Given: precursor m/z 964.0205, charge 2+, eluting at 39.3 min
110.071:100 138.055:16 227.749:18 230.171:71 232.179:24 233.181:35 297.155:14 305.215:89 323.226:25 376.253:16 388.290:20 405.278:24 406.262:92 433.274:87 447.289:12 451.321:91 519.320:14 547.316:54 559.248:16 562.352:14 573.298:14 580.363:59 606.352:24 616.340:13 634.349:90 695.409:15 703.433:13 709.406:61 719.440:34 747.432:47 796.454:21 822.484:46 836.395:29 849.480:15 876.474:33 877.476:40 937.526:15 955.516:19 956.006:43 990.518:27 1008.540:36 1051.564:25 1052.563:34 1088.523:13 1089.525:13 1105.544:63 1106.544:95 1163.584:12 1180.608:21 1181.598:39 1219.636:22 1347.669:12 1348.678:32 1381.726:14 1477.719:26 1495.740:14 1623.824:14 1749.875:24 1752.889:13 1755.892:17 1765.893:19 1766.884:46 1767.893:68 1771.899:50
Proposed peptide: [+304.2071]-QNSIENDIEEK[+304.2071]
Est. probability: 0.99
Close rivals: none close
Chemical formula: C69[13C]14H137N17[15N]4O30
Intensity explained: 46%
Bond coverage: 10 of 10
From protein: Nucleosome-remodeling factor subunit BPTF (BPTF, Q12830)
Protein positions: 1308-1318
Observed mass: 1926.026 Da
Residues whose order the peaks leave open: none
Fragment matches:
ion	m/z
y(1)	451.32
b(3)	634.35
intact tag	305.22
b(1)	433.27
b(7)	1105.54
y(3)	709.41
y(2)	580.36
b(2)	547.32
b(4)	747.43
y(4)	822.48
a(4)	719.44
b(5)	876.47
b(6)	990.52
y(10)-NH3	1477.72
y(6)	1051.56
a(1)	405.28
a(3)	606.35
y(7)	1180.61
y(5)	937.53
a(2)	519.32
y(2)-H2O	562.35
b(3)-H2O	616.34
b(7)-NH3 isotope	1089.53
b(7)-NH3	1088.52
y(7)-NH3	1163.58
b(9)	1347.67

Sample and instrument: organism=Homo sapiens. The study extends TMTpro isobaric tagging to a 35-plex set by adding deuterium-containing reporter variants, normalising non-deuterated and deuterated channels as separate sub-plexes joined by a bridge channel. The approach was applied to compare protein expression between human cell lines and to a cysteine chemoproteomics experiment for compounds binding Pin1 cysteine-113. Recorded for this sample: material: cells. Cleaved with trypsin. Fragmentation by HCD.